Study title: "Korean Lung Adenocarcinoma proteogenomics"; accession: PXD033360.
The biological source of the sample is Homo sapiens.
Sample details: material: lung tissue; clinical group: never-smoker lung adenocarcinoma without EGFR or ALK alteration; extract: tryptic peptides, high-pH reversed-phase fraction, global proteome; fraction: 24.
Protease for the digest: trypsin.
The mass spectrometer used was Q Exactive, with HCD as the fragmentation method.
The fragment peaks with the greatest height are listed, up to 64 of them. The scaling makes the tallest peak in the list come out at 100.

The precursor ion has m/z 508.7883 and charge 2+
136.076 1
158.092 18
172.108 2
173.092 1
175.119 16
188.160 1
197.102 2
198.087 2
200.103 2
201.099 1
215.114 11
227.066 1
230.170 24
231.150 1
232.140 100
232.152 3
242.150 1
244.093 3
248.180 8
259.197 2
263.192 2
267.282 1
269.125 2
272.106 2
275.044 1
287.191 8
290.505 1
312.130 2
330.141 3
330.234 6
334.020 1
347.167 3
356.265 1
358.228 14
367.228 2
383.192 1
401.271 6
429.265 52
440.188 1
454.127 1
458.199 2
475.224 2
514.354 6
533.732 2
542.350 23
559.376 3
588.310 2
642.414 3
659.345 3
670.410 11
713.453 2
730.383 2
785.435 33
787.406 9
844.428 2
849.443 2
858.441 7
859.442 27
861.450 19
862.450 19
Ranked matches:
1) [TMT6plex]-GAAIQDGR (prob. 0.99)
Mass error: +0.7 ppm
Backbone bonds with an ion: 7 of 7
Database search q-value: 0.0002
Protein: Partitioning defective 3 homolog (PARD3, Q8TEW0)
Organism: Homo sapiens
Precursor neutral mass: 1015.562 Da
Residues whose order the peaks leave open: none
Marked peaks: 232.140 = y2, 429.265 = b3, 785.435 = b6, 230.170 = intact tag, 542.350 = b4, 158.092 = y1-17, 175.119 = y1, 358.228 = b2, 670.410 = b5, 215.114 = y2-17, 287.191 = b1, 330.234 = a2, 401.271 = a3, 514.354 = a4, 659.345 = y6, 244.093 = QD internal, 347.167 = y3, 642.414 = a5, 330.141 = y3-17, 475.224 = y4, 730.383 = y7, 588.310 = y5, 259.197 = a1, 458.199 = y4-17, 242.150 = IQ internal